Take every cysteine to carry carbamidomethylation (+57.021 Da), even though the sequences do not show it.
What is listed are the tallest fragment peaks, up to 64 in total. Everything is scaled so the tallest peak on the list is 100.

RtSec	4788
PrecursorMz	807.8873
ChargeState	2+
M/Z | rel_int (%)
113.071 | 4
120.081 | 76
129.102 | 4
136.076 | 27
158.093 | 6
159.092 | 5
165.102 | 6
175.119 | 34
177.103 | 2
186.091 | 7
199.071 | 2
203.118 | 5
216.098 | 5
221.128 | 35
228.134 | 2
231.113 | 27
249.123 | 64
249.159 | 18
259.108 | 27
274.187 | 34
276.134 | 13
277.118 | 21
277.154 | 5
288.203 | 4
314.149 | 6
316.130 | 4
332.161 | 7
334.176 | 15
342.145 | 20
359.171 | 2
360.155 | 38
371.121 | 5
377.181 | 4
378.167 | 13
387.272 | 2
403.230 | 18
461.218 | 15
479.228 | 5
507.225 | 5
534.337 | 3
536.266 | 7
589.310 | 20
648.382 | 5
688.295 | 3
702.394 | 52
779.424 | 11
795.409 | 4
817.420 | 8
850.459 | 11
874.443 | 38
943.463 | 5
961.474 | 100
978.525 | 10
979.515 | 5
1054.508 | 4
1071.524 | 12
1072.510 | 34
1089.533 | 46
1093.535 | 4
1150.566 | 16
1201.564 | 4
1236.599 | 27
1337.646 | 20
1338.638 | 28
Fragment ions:
120.081 → immonium F
136.076 → immonium Y
158.093 → y1-17
175.119 → y1
249.159 → a2
277.154 → b2
288.203 → y2
334.176 → b3
387.272 → y3
534.337 → y4
648.382 → y5
779.424 → y6
850.459 → y7
978.525 → y8
1093.535 → y9
1150.566 → y10
1338.638 → y12
Putative peptide: LYGMGDQAMNFVLR (90%)
PTMs: none
Cleavages seen: 12 of 13
Source protein: DUF885 domain-containing protein (DPMN_139419, A0A9D4G8J4)
Species: Dreissena polymorpha
Neutral mass: 1613.760 Da
Residues the ladder does not order: L1-Y2
Likely co-fragmented peptide: EFTFQSGDLWEVR (2+), giving y2 274.187, b2 277.118, b3 378.167, y3 403.230, y4 589.310, y5 702.394, y6 817.420, y7 874.443, y8 961.474, y9 1089.533, y10 1236.599, y11 1337.646

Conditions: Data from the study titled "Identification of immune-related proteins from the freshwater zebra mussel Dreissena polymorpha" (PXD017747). Sampled organism(s): Dreissena polymorpha. The protein sample was treated with trypsin for digestion. The instrument was Q Exactive HF.